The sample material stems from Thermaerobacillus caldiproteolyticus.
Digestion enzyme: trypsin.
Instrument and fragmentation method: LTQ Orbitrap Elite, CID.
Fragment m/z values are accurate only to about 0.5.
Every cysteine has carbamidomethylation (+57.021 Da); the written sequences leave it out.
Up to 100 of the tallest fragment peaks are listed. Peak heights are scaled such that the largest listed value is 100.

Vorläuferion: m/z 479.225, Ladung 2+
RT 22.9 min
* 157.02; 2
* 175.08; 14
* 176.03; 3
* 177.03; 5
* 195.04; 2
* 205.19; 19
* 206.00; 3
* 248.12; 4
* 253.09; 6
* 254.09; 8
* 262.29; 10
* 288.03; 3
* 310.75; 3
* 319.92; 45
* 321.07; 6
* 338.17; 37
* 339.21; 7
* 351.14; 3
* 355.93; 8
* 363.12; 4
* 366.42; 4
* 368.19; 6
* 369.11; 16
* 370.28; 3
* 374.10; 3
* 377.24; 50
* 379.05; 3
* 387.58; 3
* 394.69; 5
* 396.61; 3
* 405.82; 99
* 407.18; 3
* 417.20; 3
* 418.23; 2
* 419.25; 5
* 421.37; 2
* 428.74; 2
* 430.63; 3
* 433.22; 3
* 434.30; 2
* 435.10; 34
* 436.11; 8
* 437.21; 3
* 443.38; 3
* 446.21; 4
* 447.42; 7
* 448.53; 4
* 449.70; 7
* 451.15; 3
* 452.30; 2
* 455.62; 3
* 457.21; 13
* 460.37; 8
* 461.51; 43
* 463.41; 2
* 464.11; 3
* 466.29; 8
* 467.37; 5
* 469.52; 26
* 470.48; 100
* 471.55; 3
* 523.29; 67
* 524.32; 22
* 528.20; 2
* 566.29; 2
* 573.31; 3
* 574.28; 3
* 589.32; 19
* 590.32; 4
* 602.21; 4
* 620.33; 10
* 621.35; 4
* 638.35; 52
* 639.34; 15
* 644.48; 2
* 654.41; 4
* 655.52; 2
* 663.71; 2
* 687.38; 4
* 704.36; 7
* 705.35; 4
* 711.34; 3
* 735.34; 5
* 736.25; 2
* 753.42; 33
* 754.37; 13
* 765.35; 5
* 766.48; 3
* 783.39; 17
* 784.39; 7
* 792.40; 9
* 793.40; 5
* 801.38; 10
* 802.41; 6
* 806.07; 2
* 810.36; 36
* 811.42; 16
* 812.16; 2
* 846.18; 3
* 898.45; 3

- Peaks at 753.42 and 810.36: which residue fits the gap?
  The spacing of 56.94 matches glycine (G), whose residue mass is 57.02.

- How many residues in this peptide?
  8 residues in total.

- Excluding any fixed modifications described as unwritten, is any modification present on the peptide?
  No modifications to list.

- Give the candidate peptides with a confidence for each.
  1) FGDDGKYR: 99%

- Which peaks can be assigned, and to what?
  175.08 -> y1, 338.17 -> y2, 466.29 -> y3, 523.29 -> y4, 262.29 -> y4^2, 638.35 -> y5, 753.42 -> y6, 377.24 -> y6^2, 810.36 -> y7, 405.82 -> y7^2, 205.19 -> b2, 435.10 -> b4, 783.39 -> b7, 735.34 -> y6-H2O, 792.40 -> y7-H2O, 417.20 -> b4-H2O, 602.21 -> b6-H2O, 765.35 -> b7-H2O, 319.92 -> y5^2 or b3, 620.33 -> b6 or y5-H2O, 470.48 -> precursor-H2O^2, 436.11 -> b4 iso1, 524.32 -> y4 iso1, 639.34 -> y5 iso1, 754.37 -> y6 iso1, 766.48 -> b7-H2O iso1, 784.39 -> b7 iso1, 811.42 -> y7 iso1

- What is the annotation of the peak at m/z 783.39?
  Ion: b7. m/z: 783.39. Corresponds to the first 7 residues (FGDDGKY), charge 1+.

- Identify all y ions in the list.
  y1, y2, y3, y4, y5, y6 and y7.

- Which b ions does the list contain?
  b2, b4 and b7.